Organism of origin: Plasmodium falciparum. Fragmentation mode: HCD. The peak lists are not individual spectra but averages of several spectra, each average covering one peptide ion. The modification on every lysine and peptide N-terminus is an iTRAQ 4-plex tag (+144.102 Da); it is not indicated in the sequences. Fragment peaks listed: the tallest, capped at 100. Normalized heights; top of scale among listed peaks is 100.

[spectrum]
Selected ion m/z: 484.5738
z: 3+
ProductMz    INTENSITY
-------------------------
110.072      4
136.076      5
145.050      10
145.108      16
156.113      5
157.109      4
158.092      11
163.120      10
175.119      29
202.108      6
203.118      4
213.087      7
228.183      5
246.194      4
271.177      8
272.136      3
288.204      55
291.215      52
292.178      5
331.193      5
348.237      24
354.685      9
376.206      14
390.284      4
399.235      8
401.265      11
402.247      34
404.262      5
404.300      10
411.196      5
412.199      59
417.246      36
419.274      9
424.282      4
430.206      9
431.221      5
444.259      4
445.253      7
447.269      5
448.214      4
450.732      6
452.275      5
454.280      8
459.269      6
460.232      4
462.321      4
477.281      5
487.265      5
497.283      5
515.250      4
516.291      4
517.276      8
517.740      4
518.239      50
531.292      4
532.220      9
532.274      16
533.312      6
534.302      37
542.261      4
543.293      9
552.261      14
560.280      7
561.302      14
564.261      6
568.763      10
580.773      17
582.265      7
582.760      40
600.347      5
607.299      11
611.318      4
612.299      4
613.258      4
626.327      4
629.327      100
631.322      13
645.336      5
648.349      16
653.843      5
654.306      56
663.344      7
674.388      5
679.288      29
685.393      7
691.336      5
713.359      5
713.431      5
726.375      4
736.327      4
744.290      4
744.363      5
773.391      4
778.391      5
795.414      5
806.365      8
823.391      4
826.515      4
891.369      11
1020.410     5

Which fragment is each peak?
175.119 y_1 | 288.204 y_2 | 417.246 y_3 | 532.274 y_4 | 629.327 y_5 | 450.732 y_7(2+) | 515.250 y_8(2+) | 580.773 y_9(2+) | 292.178 b_1 | 552.261 b_3 | 354.685 b_4(2+) | 823.391 b_5 | 412.199 b_5(2+) | 518.239 b_7(2+) | 582.760 b_8(2+) | 157.109 y_1-H2O | 158.092 y_1-NH3 | 271.177 y_2-NH3 | 399.235 y_3-H2O | 611.318 y_5-H2O | 612.299 y_5-NH3 | 691.336 b_4-NH3 | 806.365 b_5-NH3 | 213.087 internal DP | 272.136 internal RD | 532.220 internal MERD | 145.108 cleaved tag

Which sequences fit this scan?
FMERDPDELR
Estimated confidence: 99%

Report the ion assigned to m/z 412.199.
m/z 412.199: b_5(2+), the first 5 residues (FMERD), charge 2+.

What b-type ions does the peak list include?
b1, b3, b4, b5, b7 and b8.

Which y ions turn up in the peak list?
y1, y2, y3, y4, y5, y7, y8 and y9.